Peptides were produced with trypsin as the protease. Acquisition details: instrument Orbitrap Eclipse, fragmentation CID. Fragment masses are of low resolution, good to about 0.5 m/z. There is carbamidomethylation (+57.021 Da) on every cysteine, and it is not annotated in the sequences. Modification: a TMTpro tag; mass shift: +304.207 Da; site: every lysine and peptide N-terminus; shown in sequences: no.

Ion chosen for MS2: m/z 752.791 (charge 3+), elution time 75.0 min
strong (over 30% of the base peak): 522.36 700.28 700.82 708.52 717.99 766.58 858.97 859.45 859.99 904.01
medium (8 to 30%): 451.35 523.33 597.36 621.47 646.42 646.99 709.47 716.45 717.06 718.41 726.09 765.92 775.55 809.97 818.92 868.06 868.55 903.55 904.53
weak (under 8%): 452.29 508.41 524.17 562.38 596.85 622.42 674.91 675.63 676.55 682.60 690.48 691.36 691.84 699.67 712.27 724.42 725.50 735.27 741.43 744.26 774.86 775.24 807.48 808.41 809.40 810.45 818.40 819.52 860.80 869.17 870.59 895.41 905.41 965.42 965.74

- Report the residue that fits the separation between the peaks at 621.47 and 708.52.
  Gap: 87.05 | Match: serine (S) | Residue mass: 87.03

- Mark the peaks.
  451.35 is y1 +K, 522.36 is y2 +A, 621.47 is y3 +V, 708.52 is y4 +S, 807.48 is y5 +V, 965.74 is y7 +GT, 741.43 is b4, 818.92 is b13^2, 868.06 is b14^2 +V, 904.01 is b15^2 +A, 690.48 is y4-H2O, 716.45 is b11-H2O^2, 452.29 is y1+i, 523.33 is y2+i, 622.42 is y3+i, 709.47 is y4+i

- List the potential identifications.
  HELGQPILVGTVSVAK
Posterior probability: 0.99

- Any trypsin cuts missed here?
  No.

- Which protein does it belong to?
  Protein translocase subunit SecA (secA, A0A291QH65), residues 473 to 488.